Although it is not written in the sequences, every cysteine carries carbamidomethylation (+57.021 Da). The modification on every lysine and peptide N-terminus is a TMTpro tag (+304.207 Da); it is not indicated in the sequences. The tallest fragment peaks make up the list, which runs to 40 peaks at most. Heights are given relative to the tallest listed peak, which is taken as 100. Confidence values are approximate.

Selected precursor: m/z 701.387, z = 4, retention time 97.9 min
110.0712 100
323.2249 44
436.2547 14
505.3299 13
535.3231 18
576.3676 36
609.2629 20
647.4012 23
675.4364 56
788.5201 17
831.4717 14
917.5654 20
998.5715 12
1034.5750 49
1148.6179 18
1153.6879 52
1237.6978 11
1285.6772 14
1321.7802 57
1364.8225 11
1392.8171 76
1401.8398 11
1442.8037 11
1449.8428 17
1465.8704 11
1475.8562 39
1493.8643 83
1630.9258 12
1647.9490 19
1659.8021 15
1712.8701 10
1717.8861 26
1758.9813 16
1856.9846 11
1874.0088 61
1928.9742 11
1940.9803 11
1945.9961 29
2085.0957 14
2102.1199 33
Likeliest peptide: SIAVLELICDVHNPGQDLVIHR
Confidence in the match: highly likely, 90%
Also possible: none
Modifications: only the fixed ones
Chemical formula: C117[13C]7H205N33[15N]2O36S
Matched intensity: 30%
Precursor neutral mass: 2801.519 Da
Order not fixed by the main ion series: S1-I2, C9-V11, P14-R22
Peak assignments:
110.0712 100 H immonium
323.2249 44 unassigned
436.2547 14 unassigned
505.3299 13 b2
535.3231 18 unassigned
576.3676 36 b3
609.2629 20 unassigned
647.4012 23 unassigned
675.4364 56 b4
788.5201 17 b5
831.4717 14 unassigned
917.5654 20 b6
998.5715 12 unassigned
1034.5750 49 y9
1148.6179 18 y10
1153.6879 52 unassigned
1237.6978 11 unassigned
1285.6772 14 y11
1321.7802 57 unassigned
1364.8225 11 unassigned
1392.8171 76 unassigned
1401.8398 11 unassigned
1442.8037 11 unassigned
1449.8428 17 unassigned
1465.8704 11 unassigned
1475.8562 39 unassigned
1493.8643 83 unassigned
1630.9258 12 unassigned
1647.9490 19 unassigned
1659.8021 15 y14
1712.8701 10 unassigned
1717.8861 26 unassigned
1758.9813 16 unassigned
1856.9846 11 unassigned
1874.0088 61 unassigned
1928.9742 11 unassigned
1940.9803 11 unassigned
1945.9961 29 unassigned
2085.0957 14 unassigned
2102.1199 33 unassigned

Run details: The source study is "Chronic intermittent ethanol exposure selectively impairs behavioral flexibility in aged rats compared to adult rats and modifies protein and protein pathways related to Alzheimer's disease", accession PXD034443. The analysed material came from Rattus norvegicus. Experimental condition: material: hippocampus; time: young adult (8 weeks old at start); tmt mix: ethanol gavage and water gavage rats; fraction: 7. enzyme=trypsin. Instrument of acquisition: Q Exactive HF.